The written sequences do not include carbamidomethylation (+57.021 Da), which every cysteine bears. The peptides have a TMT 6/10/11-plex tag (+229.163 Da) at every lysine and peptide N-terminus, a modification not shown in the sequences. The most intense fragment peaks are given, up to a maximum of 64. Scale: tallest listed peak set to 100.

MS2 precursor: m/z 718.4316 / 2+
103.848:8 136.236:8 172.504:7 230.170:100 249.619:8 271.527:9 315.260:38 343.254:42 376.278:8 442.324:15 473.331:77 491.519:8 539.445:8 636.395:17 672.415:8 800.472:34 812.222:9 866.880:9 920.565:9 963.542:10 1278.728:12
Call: IVTEQYPK
Chance of being right: 99%
Theoretical neutral mass: 1434.8488 Da
Mass error: -0.1 ppm
Cleavages seen: 6 of 7
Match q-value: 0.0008
Protein match: Isochorismatase domain-containing protein 1 (ISOC1, Q96CN7)
Protein's organism: Homo sapiens
Observed mass: 1434.849 Da
Specificity: one end was not made by the enzyme
Peak identities: {"y1 +K": 376.278, "y2 +P": 473.331, "y3 +Y": 636.395, "b1 +I": 343.254, "b2 +V": 442.324, "b4 +TE": 672.415, "b5 +Q": 800.472, "b6 +Y": 963.542, "a1": 315.260, "whole tag": 230.170}

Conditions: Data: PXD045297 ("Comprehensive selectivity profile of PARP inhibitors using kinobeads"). The biological source of the sample is Homo sapiens. Conditions of this sample: material: lysate mix of HEK293, K-562, HepG2 cells and placenta; method: kinobeads pull-down, TMT labelled. Peptides were produced with trypsin as the protease.